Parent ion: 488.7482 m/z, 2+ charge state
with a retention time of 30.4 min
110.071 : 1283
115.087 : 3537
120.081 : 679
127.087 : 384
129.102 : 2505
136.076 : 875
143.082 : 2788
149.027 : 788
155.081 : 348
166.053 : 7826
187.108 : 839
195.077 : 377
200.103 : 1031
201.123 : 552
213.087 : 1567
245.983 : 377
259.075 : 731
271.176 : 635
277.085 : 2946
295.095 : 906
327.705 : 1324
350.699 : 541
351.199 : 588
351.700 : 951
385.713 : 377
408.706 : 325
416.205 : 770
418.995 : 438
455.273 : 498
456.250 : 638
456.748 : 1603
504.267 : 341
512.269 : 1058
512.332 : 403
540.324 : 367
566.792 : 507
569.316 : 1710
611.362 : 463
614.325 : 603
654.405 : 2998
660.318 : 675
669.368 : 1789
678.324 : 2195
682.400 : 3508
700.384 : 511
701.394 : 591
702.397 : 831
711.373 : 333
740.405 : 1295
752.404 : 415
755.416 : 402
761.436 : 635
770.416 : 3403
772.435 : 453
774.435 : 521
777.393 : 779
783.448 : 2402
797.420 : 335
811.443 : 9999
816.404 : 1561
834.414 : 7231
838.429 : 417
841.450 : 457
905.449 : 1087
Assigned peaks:
- y1, 166.05
- y2, 295.10
- y5, 678.32
- y6, 777.39
- y7, 834.41
- y8, 905.45
- b2, 143.08
- b3, 200.10
- b5, 455.27
- b6, 569.32
- b7, 682.40
- b8, 811.44
- y2-H2O, 277.09
- y5-CH4SO, 614.33
- y5-H2O, 660.32
- y7-CH4SO, 770.42
- y7-H2O, 816.40
- y7-H2O++, 408.71
- y8-CH4SO, 841.45
- a2, 115.09
- a7, 654.41
- a8, 783.45
- p-CH4SO++, 456.75
Candidate peptides:
1. AAGVRNIEM[Oxidation], probability 0.99
PTMs: oxidation on M9 | Elemental formula: C39H69N13O14S | Calculated monoisotopic mass: 975.4808 Da | Precursor error: +1.1 ppm | Matched intensity: 67% | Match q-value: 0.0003 | Source protein: Uridine phosphorylase 1 (UPP1, Q16831) | Taxon: Homo sapiens | Neutral mass: 975.482 Da

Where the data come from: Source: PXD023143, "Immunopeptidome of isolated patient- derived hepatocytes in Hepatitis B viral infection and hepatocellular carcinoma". Sample source (organism): Homo sapiens. Conditions of this sample: extract: HLA-I bound peptides (immunoprecipitation). Measurement was carried out with no protease digestion. The fragmentation method was HCD, and the measurements were made on Orbitrap Fusion Lumos.